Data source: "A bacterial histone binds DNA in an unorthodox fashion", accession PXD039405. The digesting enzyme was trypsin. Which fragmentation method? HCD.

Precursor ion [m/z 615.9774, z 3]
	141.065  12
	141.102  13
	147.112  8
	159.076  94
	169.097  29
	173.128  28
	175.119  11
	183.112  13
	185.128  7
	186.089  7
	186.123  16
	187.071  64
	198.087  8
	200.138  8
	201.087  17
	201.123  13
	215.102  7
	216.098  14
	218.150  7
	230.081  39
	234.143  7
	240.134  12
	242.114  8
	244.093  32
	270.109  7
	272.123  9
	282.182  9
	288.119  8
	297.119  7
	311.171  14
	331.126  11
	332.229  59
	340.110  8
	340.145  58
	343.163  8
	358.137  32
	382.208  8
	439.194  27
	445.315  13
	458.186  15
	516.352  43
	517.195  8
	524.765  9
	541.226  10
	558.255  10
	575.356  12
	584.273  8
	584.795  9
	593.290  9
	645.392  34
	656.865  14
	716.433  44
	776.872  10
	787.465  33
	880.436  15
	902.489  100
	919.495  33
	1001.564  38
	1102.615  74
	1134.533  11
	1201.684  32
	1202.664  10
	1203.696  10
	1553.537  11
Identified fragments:
902.489: y8
159.076: a2
1102.615: y10
187.071: b2
332.229: y2
716.433: y6
516.352: y4
1001.564: y9
645.392: y5
787.465: y7
244.093: int(DQ)
358.137: int(NDQ)
1201.684: y11
173.128: int(VT-28)
201.087: int(AE)
216.098: int(TN)
656.865: y12-17(2+)
445.315: y3
183.112: int(VT-18)
201.123: int(VT)
331.126: int(TND)
272.123: int(AAE)
343.163: int(DQV)
198.087: int(TN-18)
147.112: y1
288.119: b3
517.195: b5
270.109: b3-18
185.128: int(AI)
215.102: int(VD)
Potential peptides:
1) DATNDQVTVDAAEAIK(cam)K - leaning
2) DATNDQVTVDAAEAIKK(cam) - doubtful
Too few site-determining ions to place the modification firmly.
Neutral mass: 1844.910 Da